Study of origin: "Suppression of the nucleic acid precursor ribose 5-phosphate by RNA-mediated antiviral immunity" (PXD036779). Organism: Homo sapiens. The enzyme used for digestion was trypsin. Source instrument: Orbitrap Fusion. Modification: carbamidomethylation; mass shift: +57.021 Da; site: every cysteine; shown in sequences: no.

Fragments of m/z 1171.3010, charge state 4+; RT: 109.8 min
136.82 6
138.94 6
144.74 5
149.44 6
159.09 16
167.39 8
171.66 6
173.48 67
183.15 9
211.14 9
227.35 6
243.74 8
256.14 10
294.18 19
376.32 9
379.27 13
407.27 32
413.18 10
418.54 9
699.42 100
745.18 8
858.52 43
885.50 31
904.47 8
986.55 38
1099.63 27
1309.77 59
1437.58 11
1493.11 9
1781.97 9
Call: STETVERDNM[Oxidation]EEDNVEESEEEGPWEPPVLPILTWPVLQSR
Confidence in the match: possible, 60%
Measured neutral mass: 4681.175 Da
Identified fragments:
699.42: y(6)
885.50: y(7)
986.55: y(8)
1099.63: y(9)
1309.77: y(11)
858.52: y(15)++
1437.58: b(12)
183.15: int. LP-CO
211.14: int. LP
294.18: int. PPV
407.27: int. PPVL
413.18: int. PWE
159.09: immonium W